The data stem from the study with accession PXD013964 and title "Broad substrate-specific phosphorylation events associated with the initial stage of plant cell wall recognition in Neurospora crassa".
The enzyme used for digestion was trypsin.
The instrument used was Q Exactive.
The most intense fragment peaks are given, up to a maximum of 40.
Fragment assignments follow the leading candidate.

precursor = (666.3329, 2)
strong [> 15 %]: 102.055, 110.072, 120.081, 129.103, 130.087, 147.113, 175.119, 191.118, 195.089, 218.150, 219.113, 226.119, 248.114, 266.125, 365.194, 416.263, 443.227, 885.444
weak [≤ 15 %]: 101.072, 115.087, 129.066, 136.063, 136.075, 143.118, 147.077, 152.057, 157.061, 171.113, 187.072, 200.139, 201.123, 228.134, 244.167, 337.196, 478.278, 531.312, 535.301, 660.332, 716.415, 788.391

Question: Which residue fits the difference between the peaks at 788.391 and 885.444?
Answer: Here the gap is 97.053, a match for proline (P) with its residue mass of 97.053.

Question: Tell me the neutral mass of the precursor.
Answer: Neutral mass = 2 × (m/z − 1.00728) = 1330.651 Da.

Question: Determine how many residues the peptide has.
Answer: Residue count: 11.

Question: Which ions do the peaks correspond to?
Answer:
y1 175.119
y3 416.263
y5 660.332
y6 788.391
y7 885.444
y7^2+ 443.227
b2 219.113
a2 191.118
PQ internal 226.119
imm(Q) 101.072
imm(E) 102.055
imm(F) 120.081

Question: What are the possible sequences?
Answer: AFLDPQEDQLR
Reliability: 99%
Not ruled out: n/a

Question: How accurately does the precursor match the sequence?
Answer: m/z (calc) = 666.3331; error = -0.4 ppm.

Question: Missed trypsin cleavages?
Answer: No missed cleavages.

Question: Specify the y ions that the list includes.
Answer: y1, y3, y5, y6 and y7.

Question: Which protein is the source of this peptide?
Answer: NAD binding Rossmann fold oxidoreductase (NCU08882, Q7S754), residues 269 to 279.